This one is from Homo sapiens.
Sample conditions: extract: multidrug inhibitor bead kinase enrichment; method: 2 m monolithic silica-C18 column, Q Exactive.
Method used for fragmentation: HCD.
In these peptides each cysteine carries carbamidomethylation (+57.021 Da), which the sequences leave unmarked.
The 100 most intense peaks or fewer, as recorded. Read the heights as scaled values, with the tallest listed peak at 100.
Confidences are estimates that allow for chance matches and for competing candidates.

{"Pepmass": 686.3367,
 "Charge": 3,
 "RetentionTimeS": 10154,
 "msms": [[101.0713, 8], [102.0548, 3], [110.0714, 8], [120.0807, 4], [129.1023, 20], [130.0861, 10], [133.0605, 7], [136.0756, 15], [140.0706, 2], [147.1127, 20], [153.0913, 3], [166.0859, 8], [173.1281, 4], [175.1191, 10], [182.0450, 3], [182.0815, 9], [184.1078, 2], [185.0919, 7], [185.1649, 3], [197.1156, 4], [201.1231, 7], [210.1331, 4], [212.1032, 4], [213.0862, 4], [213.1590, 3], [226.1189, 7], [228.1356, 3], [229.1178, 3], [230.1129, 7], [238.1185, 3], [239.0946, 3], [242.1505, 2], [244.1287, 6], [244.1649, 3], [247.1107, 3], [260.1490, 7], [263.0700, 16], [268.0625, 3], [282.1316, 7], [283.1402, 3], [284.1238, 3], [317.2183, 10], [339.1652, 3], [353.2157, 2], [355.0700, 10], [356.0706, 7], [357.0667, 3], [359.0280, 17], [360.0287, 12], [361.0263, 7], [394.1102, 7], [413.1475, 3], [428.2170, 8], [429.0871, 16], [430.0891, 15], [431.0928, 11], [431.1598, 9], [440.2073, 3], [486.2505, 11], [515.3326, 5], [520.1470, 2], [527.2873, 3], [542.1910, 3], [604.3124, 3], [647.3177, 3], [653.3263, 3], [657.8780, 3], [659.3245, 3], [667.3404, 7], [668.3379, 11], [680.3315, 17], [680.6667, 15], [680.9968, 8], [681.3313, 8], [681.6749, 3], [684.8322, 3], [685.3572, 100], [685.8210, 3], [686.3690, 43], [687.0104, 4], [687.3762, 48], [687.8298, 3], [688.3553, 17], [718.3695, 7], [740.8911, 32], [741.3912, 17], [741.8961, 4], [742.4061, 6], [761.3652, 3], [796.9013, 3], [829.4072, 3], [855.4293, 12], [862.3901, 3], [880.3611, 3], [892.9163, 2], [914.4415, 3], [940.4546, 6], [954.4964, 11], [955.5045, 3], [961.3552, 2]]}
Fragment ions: 147.1127: y_1, 317.2183: y_3, 718.3695: y_7, 855.4293: y_8, 428.2170: y_8^2, 954.4964: y_9, 527.2873: y_10^2, 740.8911: y_14^2, 914.4415: y_17^2, 230.1129: b_2, 129.1023: y_1-H2O, 130.0861: y_1-NH3, 796.9013: y_15-NH3^2, 212.1032: b_2-H2O, 213.0862: b_2-NH3, 283.1402: b_3-H2O, 284.1238: b_3-NH3, 431.1598: b_4-NH3, 862.3901: b_16-NH3^2, 101.0713: a_1, 680.3315: prec-H2O^3, 102.0548: immonium E, 110.0714: immonium H, 680.6667: prec-H2O^3 iso1, 680.9968: prec-H2O^3 iso2, 681.3313: prec-H2O^3 iso3, 741.3912: y_14^2 iso1, 741.8961: y_14^2 iso2, 955.5045: y_9 iso1
Suggested sequence: QTAM[Oxidation]EPQTTVVHNATDGIK (90%)
Modifications: oxidation on M4
Chemical formula: C85H141N25O32S
Calculated monoisotopic mass: 2055.9895 Da
Error: -0.6 ppm
Bonds covered: 8 of 18
Protein match: Calcium/calmodulin-dependent protein kinase type II subunit gamma (CAMK2G, Q13555)
Observed mass: 2055.988 Da
Residues whose order the peaks leave open: Q1-T2, A3-E5, P6-T9, N13-D16, G17-I18